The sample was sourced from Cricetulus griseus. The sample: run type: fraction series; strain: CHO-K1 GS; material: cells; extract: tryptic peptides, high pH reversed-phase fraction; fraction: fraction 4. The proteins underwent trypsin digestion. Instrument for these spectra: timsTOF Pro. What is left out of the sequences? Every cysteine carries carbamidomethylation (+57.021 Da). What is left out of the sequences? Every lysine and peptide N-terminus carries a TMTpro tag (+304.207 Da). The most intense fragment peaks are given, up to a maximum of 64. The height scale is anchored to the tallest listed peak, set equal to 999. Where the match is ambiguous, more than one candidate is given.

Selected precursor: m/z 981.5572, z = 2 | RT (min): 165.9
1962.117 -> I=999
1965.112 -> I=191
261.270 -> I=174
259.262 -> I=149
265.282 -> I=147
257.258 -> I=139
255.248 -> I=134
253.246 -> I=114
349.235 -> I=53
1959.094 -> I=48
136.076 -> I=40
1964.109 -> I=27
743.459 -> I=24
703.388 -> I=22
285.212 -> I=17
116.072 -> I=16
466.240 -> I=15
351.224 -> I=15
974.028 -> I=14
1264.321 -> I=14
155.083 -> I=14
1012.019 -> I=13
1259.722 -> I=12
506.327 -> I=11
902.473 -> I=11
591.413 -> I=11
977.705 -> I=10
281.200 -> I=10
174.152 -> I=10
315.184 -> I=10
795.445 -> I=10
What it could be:
1) LCLADGILVPGGFGIR, 60%
Measured neutral mass: 1961.100 Da
Identified fragments:
1962.117 -> I=999 (prec)
1965.112 -> I=191 (none)
261.270 -> I=174 (none)
259.262 -> I=149 (none)
265.282 -> I=147 (none)
257.258 -> I=139 (none)
255.248 -> I=134 (none)
253.246 -> I=114 (none)
349.235 -> I=53 (none)
1959.094 -> I=48 (none)
136.076 -> I=40 (none)
1964.109 -> I=27 (none)
743.459 -> I=24 (none)
703.388 -> I=22 (y7)
285.212 -> I=17 (none)
116.072 -> I=16 (none)
466.240 -> I=15 (none)
351.224 -> I=15 (none)
974.028 -> I=14 (none)
1264.321 -> I=14 (none)
155.083 -> I=14 (none)
1012.019 -> I=13 (none)
1259.722 -> I=12 (b9)
506.327 -> I=11 (none)
902.473 -> I=11 (none)
591.413 -> I=11 (none)
977.705 -> I=10 (none)
281.200 -> I=10 (none)
174.152 -> I=10 (none)
315.184 -> I=10 (none)
795.445 -> I=10 (none)